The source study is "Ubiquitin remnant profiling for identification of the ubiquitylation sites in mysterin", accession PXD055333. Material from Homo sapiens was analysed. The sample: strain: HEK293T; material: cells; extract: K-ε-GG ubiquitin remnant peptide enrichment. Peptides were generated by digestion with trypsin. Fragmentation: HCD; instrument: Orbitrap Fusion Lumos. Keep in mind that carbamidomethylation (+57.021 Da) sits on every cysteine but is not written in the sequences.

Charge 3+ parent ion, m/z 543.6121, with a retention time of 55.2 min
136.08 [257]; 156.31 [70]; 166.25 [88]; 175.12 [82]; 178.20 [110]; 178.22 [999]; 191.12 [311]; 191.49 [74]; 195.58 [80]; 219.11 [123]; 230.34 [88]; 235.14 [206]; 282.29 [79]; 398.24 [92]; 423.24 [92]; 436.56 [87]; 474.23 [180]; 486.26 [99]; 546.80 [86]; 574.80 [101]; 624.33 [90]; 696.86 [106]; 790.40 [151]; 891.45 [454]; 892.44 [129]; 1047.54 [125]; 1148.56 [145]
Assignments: 175.12 y1; 790.40 y5; 891.45 y6; 1047.54 y8; 574.80 y9++; 624.33 y10++; 219.11 b2; 696.86 y11-H2O++; 191.12 a2; 136.08 immonium Y
Candidates, best first:
- AFYVTGVTNQK(gg)MR (very high, 99%)
Mods: a diglycine remnant of ubiquitin on K11
Monoisotopic mass: 1627.8141 Da
Precursor error: +0.3 ppm
Backbone bonds with an ion: 7 of 12
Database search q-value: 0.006
Residues the ladder does not order: A1-F2, G6-V7, N9-M12